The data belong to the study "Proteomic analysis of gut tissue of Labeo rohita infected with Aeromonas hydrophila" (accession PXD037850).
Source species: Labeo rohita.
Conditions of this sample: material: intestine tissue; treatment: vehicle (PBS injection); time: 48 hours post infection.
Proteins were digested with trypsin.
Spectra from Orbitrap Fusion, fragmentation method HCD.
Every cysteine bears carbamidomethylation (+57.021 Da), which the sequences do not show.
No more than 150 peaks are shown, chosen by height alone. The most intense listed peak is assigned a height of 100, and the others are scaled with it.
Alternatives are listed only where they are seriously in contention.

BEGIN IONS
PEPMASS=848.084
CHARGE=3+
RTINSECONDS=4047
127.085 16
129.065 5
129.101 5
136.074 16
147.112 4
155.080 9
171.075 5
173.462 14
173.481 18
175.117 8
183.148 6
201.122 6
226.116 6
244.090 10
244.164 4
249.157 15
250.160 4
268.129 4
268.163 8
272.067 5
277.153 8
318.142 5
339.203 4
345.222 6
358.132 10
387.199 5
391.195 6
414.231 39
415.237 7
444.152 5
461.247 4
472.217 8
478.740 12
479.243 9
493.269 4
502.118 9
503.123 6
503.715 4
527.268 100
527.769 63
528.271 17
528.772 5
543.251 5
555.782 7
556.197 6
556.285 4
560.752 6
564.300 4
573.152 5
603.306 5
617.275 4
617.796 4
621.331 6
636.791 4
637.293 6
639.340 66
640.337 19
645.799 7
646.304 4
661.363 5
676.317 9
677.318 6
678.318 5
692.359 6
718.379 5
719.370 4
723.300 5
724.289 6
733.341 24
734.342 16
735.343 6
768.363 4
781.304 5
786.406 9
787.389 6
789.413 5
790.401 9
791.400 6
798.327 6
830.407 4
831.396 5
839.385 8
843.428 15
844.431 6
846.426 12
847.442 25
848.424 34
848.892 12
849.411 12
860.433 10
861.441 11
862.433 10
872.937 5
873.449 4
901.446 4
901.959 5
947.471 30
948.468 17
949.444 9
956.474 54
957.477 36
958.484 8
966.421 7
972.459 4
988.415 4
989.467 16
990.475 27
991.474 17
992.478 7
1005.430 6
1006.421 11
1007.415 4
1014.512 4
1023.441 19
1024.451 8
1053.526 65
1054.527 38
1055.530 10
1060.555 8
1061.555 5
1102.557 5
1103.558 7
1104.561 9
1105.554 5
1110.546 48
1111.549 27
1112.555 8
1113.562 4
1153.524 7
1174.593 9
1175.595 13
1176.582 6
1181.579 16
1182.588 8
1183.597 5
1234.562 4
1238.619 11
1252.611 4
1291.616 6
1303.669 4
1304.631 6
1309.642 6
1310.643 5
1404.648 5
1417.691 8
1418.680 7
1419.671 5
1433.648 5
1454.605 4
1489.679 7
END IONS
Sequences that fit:
- GADGNTGPAGPAGPLGAAGPP[Oxidation]GFPGAP[Oxidation]GPK (0.75)
Peaks accounted for: 527.268 is y(11)²⁺, 639.340 is y(7), 1053.526 is y(11), 527.769 is y(11)²⁺ M+1, 956.474 is y(10), 1110.546 is y(12), 414.231 is y(4), 1054.527 is y(11) M+1, 957.477 is y(10) M+1, 1111.549 is y(12) M+1, 1023.441 is b(13), 640.337 is y(7) M+1, 528.271 is y(11)²⁺ M+2, 1181.579 is y(13), 127.085 is internal GP-CO, 843.428 is y(9), 478.740 is y(10)²⁺, 1006.421 is b(13)-NH3, 1055.530 is y(11) M+2, 244.090 is b(3), 358.132 is internal ADGN, 786.406 is y(8), 479.243 is y(10)²⁺ M+1, 155.080 is internal GP, 268.163 is internal GPL, 1182.588 is y(13) M+1, 1112.555 is y(12) M+2, 1024.451 is b(13) M+1, 472.217 is internal P[Oxidation]GFPG, 958.484 is y(10) M+2, 555.782 is y(12)²⁺, 415.237 is y(4) M+1, 966.421 is b(12), 1489.679 is b(19), 844.431 is y(9) M+1, 1005.430 is b(13)-H2O, 556.197 is b(7)-NH3, 724.289 is b(9)-NH3, 1309.642 is y(15), 226.116 is internal GPA, 798.327 is b(10), 171.075 is internal P[Oxidation]G, 129.101 is y(1)-H2O, 781.304 is b(10)-NH3, 872.937 is y(20)²⁺, 528.772 is y(11)²⁺ M+3, 723.300 is b(9)-H2O, 543.251 is internal P[Oxidation]GFPGA, 1183.597 is y(13) M+2, 129.065 is b(2), 1310.643 is y(15) M+1, 318.142 is internal P[Oxidation]GF, 244.164 is y(2), 556.285 is y(12)²⁺ M+1, 493.269 is internal PAGPLG, 1252.611 is y(14), 1113.562 is y(12) M+3, 268.129 is internal GPP[Oxidation], 147.112 is y(1)